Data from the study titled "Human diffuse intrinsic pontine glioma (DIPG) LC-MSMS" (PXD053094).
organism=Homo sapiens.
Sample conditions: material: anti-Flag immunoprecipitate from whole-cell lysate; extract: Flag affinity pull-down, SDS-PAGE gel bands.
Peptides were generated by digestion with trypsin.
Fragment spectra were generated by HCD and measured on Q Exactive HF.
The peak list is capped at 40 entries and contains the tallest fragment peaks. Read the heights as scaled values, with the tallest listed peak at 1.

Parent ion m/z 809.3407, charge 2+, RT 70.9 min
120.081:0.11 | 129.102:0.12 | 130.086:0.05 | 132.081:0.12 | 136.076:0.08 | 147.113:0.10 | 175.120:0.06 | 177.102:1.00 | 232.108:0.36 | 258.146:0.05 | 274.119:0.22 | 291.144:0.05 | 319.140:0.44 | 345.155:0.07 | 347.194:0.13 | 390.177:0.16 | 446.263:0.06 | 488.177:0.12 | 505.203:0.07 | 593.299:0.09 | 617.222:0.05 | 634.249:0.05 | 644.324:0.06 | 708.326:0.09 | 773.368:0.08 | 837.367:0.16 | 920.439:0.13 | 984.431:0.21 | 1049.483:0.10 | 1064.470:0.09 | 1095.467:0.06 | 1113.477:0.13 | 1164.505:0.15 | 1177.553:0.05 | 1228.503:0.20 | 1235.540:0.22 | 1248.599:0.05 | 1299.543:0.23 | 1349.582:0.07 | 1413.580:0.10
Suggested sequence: [Carbamidomethyl]-FNADEFEDM[Oxidation]VAEK (85%) / anything else (15%)
Modifications: carbamidomethylation on the N-terminus and oxidation on M9 | Formula: C69H100N16O27S | Monoisotopic mass: 1616.6665 Da | Error: +0.2 ppm | Backbone bonds with an ion: 11 of 12 | From protein: Large ribosomal subunit protein uL16 (RPL10, P27635) | Residues whose order the peaks leave open: A11-E12
What each peak is:
120.081 imm(F)
129.102 y1-18
130.086 y1-17
147.113 y1
177.102 a1
258.146 y2-18
291.144 a2
319.140 b2
347.194 y3
390.177 b3
446.263 y4
488.177 b4-17
505.203 b4
593.299 y5
617.222 b5-17
634.249 b5
644.324 y6-64
708.326 y6
773.368 y7-64
837.367 y7
920.439 y8-64
984.431 y8
1049.483 y9-64
1095.467 y9-18
1113.477 y9
1164.505 y10-64
1228.503 y10
1235.540 y11-64
1299.543 y11
1349.582 y12-64
1413.580 y12